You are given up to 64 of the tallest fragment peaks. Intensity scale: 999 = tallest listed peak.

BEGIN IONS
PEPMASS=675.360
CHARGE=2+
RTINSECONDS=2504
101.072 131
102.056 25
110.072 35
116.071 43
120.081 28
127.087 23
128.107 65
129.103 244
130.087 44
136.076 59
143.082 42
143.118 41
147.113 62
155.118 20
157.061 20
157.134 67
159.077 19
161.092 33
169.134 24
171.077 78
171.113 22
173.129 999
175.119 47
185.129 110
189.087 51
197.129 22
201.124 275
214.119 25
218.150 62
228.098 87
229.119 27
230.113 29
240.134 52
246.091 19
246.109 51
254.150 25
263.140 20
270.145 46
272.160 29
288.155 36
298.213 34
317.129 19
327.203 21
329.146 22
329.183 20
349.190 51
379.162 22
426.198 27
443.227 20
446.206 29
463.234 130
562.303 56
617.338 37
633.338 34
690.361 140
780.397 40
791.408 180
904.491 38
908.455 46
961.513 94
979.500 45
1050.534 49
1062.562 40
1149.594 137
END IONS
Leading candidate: TVSTGLTGAVNMAK (0.99)
Molecular formula: C56H100N16O20S | Intensity explained: 73% | Cleavages seen: 12 of 13 | Source protein: Perilipin-4 (PLIN4, A0A3Q2LFC7) | Organism: Equus caballus | Neutral mass: 1348.705 Da | Peptide ends: one end was not made by the enzyme | Stretches of unproven order: T1-V2
Peak annotations:
173.129 → a2
201.124 → b2
129.103 → y1-H2O
791.408 → y8
690.361 → y7
1149.594 → y12
463.234 → y4
961.513 → y10
228.098 → int STG-H2O
171.077 → int ST-H2O
218.150 → y2
147.113 → y1
562.303 → y5
189.087 → int ST
246.109 → int STG
349.190 → y3
270.145 → b3-H2O
130.087 → y1-NH3
143.118 → int GL-CO
1062.562 → y11
904.491 → y9
288.155 → b3
633.338 → y6
161.092 → int ST-CO
230.113 → int TGA
446.206 → y4-NH3
272.160 → int TGL
254.150 → int TGL-H2O
214.119 → int VN
171.113 → int GL
329.183 → int GLTG
317.129 → int NMA
159.077 → int TG
246.091 → int NM

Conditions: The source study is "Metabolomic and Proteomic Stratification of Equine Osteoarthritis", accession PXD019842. The sample under study is from Equus caballus. Experimental condition: material: synovial fluid; extract: ProteoMiner depleted. Cleavage enzyme: trypsin. What were the spectra measured on? Q Exactive.